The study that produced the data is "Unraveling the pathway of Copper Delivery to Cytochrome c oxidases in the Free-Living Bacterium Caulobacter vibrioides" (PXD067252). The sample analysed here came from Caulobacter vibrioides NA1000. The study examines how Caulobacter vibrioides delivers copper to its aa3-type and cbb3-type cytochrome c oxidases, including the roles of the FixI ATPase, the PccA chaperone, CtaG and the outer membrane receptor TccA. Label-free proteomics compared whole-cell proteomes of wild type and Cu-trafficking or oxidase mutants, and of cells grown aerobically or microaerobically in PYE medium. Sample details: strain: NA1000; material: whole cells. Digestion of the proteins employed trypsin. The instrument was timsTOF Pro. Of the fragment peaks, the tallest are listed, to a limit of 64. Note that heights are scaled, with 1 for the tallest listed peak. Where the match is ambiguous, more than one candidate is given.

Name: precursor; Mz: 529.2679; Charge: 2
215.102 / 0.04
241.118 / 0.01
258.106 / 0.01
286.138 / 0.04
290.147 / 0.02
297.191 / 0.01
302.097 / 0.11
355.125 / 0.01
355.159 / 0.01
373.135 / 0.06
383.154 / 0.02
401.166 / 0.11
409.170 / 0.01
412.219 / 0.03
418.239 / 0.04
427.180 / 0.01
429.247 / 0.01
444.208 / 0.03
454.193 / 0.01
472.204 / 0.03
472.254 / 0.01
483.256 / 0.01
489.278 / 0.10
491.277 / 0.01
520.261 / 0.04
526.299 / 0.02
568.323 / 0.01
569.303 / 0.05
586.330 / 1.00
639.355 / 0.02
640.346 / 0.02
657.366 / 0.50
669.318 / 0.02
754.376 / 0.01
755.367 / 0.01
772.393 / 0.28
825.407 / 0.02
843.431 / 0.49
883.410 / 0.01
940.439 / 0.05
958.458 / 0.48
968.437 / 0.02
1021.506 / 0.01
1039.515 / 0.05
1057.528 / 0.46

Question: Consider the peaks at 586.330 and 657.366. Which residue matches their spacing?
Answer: The gap comes to 71.036. The residue that fits is alanine (A), residue mass 71.037.

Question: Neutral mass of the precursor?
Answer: The calculation (m/z − 1.00728) × 2 returns 1056.521 Da.

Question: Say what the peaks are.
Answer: y2 +DR (290.147) | y3 +K (418.239) | y4 +A (489.278) | y5 +P (586.330) | y6 +A (657.366) | y7 +D (772.393) | y8 +A (843.431) | y9 +D (958.458) | b2 +VD (215.102) | b3 +A (286.138) | b4 +D (401.166) | b5 +A (472.204) | b9 (883.410) | y4-NH3 (472.254) | y5-H2O (568.323) | y5-NH3 (569.303) | y6-H2O (639.355) | y6-NH3 (640.346) | y7-H2O (754.376) | y7-NH3 (755.367) | y9-H2O (940.439) | b4-H2O (383.154) | b5-H2O (454.193) | a5 (444.208) | p-H2O 2+ (520.261) | p (1057.528) | internal ADA (258.106) | internal PAK (297.191) | internal DAD (302.097) | internal ADAP (355.159) | internal DADA (373.135) | internal PAKD (412.219)

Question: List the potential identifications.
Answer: VDADAPAKDR, 0.99

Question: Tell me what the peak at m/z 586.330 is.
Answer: The annotation at m/z 586.330 is y5, which stands for the last 5 residues (PAKDR), charge 1+.

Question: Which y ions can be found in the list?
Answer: y2, y3, y4, y5, y6, y7, y8 and y9.